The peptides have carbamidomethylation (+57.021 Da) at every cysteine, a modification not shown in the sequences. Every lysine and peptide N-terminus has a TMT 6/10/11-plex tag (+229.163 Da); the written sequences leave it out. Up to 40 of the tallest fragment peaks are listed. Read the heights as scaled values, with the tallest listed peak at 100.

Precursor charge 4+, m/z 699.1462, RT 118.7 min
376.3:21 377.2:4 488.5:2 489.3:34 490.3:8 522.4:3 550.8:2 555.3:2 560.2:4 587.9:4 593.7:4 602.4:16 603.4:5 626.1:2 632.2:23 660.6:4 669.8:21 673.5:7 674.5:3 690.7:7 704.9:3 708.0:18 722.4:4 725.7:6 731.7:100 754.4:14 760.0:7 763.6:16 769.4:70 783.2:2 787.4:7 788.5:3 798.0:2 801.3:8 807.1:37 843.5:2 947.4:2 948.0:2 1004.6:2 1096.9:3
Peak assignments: y1 376.3; y2 489.3; y3 602.4; y4 673.5; y5 787.4; b10++ 704.9; b11++ 754.4; b15+++ 632.2; b16+++ 669.8; b17+++ 708.0; b18+++ 731.7; b20+++ 807.1; b19+++ or y5-H2O 769.4; y1 isotope 377.2; y2 isotope 490.3; y3 isotope 603.4; y4 isotope 674.5; y5 isotope 788.5
Candidate: INNNDRDISHVGLTDLNALLK
Conf.: very strong, 99%
Modifications: only the fixed ones | Precursor mass error: +0.2 ppm | Explained intensity: 82% | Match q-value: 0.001 | Neutral mass: 2792.556 Da | Stretches of unproven order: I1-H10, G12-D15

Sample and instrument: The biological source of the sample is Paratrimastix pyriformis. Recorded for this sample: material: cells; tmt channels: differential centrifugation subcellular fractions (LOPIT). Proteins were proteolysed with trypsin. Instrument: Orbitrap Fusion, CID. Fragment tolerance: 0.5 m/z.